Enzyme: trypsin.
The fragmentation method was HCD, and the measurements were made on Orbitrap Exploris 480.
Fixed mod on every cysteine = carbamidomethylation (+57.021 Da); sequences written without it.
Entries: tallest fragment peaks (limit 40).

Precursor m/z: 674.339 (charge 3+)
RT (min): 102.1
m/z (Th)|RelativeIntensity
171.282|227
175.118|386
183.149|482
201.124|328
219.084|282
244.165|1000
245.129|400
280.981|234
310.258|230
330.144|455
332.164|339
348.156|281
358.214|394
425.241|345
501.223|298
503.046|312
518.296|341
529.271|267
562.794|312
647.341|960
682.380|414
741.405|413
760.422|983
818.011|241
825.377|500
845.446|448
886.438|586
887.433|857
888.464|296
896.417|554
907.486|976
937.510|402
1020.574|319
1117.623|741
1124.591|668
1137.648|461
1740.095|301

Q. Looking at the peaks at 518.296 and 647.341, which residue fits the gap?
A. It works out to 129.045, which fits glutamate (E) (residue mass 129.043).

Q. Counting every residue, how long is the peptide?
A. Residue count: 17.

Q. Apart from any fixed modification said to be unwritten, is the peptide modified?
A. Yes, this peptide carries oxidation on M1.

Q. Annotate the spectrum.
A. 175.118: y1 +R, 518.296: y4 +EIT, 647.341: y5 +E, 760.422: y6 +L, 907.486: y7 +F, 1020.574: y8 +L, 1117.623: y9 +P, 219.084: b2 +M(+15.99)A, 332.164: b3 +L, 330.144: internal SNQ, 358.214: internal PLF

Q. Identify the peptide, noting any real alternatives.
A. M(+15.99)ALSNQQDPLFLEEITR
Reliability: confident, 99%
Runners-up: none in contention

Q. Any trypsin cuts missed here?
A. The peptide contains none.

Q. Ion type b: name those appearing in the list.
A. b2 and b3.